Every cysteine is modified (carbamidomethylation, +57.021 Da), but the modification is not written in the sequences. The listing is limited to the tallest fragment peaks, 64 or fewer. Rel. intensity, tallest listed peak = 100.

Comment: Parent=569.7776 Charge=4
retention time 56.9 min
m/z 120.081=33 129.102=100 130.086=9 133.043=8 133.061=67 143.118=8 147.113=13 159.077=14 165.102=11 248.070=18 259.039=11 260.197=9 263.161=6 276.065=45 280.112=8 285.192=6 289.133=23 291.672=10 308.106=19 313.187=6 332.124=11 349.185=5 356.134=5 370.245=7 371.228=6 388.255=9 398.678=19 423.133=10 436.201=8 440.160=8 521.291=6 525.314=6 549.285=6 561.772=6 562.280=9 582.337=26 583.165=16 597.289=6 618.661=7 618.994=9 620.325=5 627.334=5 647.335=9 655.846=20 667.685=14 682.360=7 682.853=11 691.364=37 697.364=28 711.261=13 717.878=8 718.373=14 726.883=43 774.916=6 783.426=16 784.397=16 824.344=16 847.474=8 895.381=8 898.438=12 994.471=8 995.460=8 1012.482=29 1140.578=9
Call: DCFCKIAAGIKNNSN[Deamidated]GHQLK
Conf.: firm, 99%
Modified residues: deamidation on N15
Theoretical neutral mass: 2275.0838 Da
Precursor error: -1.1 ppm
Intensity explained: 81%
Bond coverage: 18 of 19
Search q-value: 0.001
Measured neutral mass: 2275.081 Da
Stretches of unproven order: D1-C2
Ion assignments:
immonium F: 120.081
y(1)-H2O: 129.102
y(1)-NH3: 130.086
immonium C(cam): 133.043
y(1): 147.113
a(2): 248.070
y(2): 260.197
y(4)++: 263.161
b(2): 276.065
internal CF-CO: 280.112
internal CK: 289.133
y(5)++: 291.672
internal CF: 308.106
internal IAAG: 313.187
y(6)++: 349.185
b(5)++: 356.134
y(3)-H2O: 370.245
y(3)-NH3: 371.228
y(3): 388.255
b(3): 423.133
internal FCK: 436.201
y(4): 525.314
internal FCKI: 549.285
y(10)-NH3++: 562.280
y(5): 582.337
b(4): 583.165
y(17)+++: 618.661
y(17)+++ 13C: 618.994
y(11)++: 627.334
y(12)-NH3++: 647.335
y(12)++: 655.846
y(18)+++: 667.685
y(13)-H2O++: 682.360
y(13)-NH3++: 682.853
y(13)++: 691.364
y(6): 697.364
b(5): 711.261
y(14)-H2O++: 717.878
y(14)-NH3++: 718.373
y(14)++: 726.883
y(15)-NH3++: 774.916
y(15)++: 783.426
y(7): 784.397
b(6): 824.344
y(16)++: 847.474
b(7): 895.381
y(8): 898.438
y(9)-H2O: 994.471
y(9)-NH3: 995.460
y(9): 1012.482
y(10): 1140.578

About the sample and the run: Digested with Asp-N. Setup: Orbitrap Exploris 480, HCD.